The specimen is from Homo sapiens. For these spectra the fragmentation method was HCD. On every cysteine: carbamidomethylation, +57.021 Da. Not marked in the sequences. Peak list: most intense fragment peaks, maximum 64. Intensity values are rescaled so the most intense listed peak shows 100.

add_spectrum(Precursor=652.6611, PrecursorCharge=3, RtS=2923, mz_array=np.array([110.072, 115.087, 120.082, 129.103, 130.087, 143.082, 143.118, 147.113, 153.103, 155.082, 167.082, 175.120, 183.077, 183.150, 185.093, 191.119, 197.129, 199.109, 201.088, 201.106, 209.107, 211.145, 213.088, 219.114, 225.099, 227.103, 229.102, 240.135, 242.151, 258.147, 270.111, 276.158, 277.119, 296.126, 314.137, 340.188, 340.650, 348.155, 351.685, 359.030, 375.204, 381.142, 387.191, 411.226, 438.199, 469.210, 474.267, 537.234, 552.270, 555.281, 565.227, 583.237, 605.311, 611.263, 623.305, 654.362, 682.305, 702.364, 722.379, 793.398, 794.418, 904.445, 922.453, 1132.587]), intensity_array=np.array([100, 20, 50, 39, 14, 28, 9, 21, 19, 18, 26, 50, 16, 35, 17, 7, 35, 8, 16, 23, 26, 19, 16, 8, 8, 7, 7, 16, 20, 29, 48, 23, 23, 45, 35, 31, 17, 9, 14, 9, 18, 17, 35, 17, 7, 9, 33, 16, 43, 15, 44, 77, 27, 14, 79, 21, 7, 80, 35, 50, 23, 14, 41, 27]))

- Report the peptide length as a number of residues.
  Peptide length = 19 residues.

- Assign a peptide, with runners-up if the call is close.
  AAVPSEPGDPLEAVAFEEK
Probability: 0.99
Next best: none in contention

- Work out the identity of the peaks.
  115.087 -> a(2), 120.082 -> imm F, 129.103 -> y(1)-H2O, 130.087 -> y(1)-NH3, 143.082 -> b(2), 147.113 -> y(1), 242.151 -> b(3), 258.147 -> y(2)-H2O, 270.111 -> internal PGD, 276.158 -> y(2), 296.126 -> internal PSE-H2O, 314.137 -> internal PSE, 340.188 -> internal PLE, 348.155 -> internal AFE, 387.191 -> y(3)-H2O, 411.226 -> internal PLEA, 552.270 -> y(4), 555.281 -> b(6), 583.237 -> internal PSEPGD, 623.305 -> y(5), 722.379 -> y(6), 793.398 -> y(7), 904.445 -> y(8)-H2O, 922.453 -> y(8), 1132.587 -> y(10)

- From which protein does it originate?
  Tyrosine 3-monooxygenase (TH, P07101), residues 89 to 107.

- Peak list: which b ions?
  b2, b3 and b6.